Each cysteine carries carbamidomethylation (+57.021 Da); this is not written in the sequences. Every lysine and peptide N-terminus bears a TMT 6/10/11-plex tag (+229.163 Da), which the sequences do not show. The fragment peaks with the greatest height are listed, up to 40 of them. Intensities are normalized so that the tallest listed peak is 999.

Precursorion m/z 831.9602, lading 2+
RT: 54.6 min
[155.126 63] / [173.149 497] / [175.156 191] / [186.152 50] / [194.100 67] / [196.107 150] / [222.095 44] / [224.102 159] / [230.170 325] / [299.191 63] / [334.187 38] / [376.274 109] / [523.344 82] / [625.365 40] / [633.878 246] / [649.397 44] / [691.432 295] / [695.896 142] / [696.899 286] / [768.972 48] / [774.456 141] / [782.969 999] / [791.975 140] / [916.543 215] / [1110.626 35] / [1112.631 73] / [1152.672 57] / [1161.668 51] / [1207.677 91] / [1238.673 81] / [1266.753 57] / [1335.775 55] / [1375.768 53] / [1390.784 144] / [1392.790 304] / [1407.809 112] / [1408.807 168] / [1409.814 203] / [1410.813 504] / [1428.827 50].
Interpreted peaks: 376.274 -> y1 | 523.344 -> y2 | 691.432 -> y4 | 916.543 -> y6 | 1266.753 -> y9 | 633.878 -> y9++ | 1152.672 -> y8-NH3 | 625.365 -> y9-NH3++ | 649.397 -> b4-H3PO4 | 782.969 -> parent-H3PO4++ | 230.170 -> whole tag
Rank 1: S(ph)PPRPQPAFK [near certain]
Calculated monoisotopic mass: 1661.9060 Da | Precursor mass error: -0.1 ppm | Intensity explained: 38% | Backbone bonds with an ion: 5 of 9 | Protein's organism: Homo sapiens | Observed mass: 1661.906 Da | Peptide ends: one end was not made by the enzyme | Order not shown by the fragments: P2-R4, P5-Q6, P7-A8

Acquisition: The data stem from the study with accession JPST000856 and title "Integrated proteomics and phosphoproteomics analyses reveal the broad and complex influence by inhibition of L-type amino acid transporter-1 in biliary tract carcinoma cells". This one is from Homo sapiens. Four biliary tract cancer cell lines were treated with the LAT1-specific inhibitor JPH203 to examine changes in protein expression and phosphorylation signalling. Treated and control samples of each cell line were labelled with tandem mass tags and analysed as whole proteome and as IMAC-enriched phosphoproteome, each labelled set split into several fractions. Sample details: strain: HuCCT1; material: biliary tract cancer cells; extract: IMAC phosphopeptide enrichment. The proteins underwent trypsin digestion. Acquisition was done on Q Exactive.